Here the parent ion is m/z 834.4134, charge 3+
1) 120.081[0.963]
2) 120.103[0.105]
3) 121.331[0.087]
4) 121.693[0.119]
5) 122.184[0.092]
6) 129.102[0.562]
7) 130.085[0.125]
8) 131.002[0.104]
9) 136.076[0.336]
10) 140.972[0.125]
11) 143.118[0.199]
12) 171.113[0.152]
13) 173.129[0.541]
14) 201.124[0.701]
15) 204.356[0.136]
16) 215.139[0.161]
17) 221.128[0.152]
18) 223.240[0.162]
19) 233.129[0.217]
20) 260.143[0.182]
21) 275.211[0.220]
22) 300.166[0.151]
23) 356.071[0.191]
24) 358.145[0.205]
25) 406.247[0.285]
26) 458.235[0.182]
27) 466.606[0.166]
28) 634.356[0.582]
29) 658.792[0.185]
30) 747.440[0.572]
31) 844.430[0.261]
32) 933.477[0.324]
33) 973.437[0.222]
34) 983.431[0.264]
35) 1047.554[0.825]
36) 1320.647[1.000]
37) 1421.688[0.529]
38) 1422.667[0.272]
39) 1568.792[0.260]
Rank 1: YPTLNTATAFTGSEDNALEVMKK [good]
Elemental formula: C109H173N27O38S; Monoisotopic mass: 2500.2156 Da; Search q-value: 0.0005; Taxon: Trichoplusia ni; Observed mass: 2500.218 Da; Residues whose order the peaks leave open: Y1-A9, G12-E14, D15-A17, E19-V20
Peak labels:
120.081 immonium F
129.102 y1-H2O
130.085 y1-NH3
136.076 immonium Y
215.139 internal-TL
233.129 a2
260.143 internal-MK
275.211 y2
406.247 y3
634.356 y5
747.440 y6
844.430 b8-H2O
933.477 b9
1047.554 y9
1320.647 y12
1421.688 y13
1568.792 y14

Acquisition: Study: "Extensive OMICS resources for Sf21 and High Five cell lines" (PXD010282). Organisms in this study: Spodoptera frugiperda and Trichoplusia ni. Recorded for this sample: strain: High Five; material: cells; extract: tryptic peptides, high pH reversed-phase prefractionated; method: MaxQuant Andromeda peak list, HCD FTMS. enzyme=trypsin. Fragments with a clear isotope pattern were recalculated as singly charged ions.